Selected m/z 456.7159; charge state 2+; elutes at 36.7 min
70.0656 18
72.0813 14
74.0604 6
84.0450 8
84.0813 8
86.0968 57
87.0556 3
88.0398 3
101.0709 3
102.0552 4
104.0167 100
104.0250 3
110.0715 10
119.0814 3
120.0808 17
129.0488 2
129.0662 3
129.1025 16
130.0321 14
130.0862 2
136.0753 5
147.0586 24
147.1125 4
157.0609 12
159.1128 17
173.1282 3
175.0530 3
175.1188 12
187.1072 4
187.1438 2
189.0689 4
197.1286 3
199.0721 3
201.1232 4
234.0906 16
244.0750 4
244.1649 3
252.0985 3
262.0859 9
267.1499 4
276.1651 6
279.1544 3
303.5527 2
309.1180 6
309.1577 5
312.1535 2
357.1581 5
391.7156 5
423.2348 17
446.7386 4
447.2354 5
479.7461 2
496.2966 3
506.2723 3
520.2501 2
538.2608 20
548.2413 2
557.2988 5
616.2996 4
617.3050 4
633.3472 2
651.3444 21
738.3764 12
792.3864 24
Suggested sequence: C[+71.0371]SIDFTR
Probability: 0.99
Monoisotopic mass: 911.4171 Da
Cleavages seen: 6 of 6
Source protein: Leukotriene A-4 hydrolase (LTA4H, Q3SZH7)
Taxon: Bos taurus
Measured neutral mass: 911.417 Da
Order not shown by the fragments: none
Ion assignments: 74.0604 imm(T), 86.0968 imm(L/I), 88.0398 imm(D), 120.0808 imm(F), 147.0586 a1, 175.1188 y1, 234.0906 a2, 244.0750 b2-H2O, 262.0859 b2, 276.1651 y2, 357.1581 b3-H2O, 423.2348 y3, 520.2501 y4-H2O, 538.2608 y4, 651.3444 y5, 738.3764 y6

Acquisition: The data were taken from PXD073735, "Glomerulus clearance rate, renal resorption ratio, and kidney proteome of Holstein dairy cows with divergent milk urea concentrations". Sampled organism(s): Bos taurus. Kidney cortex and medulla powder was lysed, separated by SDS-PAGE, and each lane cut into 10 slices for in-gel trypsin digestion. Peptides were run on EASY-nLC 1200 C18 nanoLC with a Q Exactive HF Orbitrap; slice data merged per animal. Sample details: strain: German Holstein; material: kidney cortex and medulla; medium: total mixed ration, 15% crude protein. Proteins were proteolysed with trypsin. Tandem mass spectra were obtained on Q Exactive HF.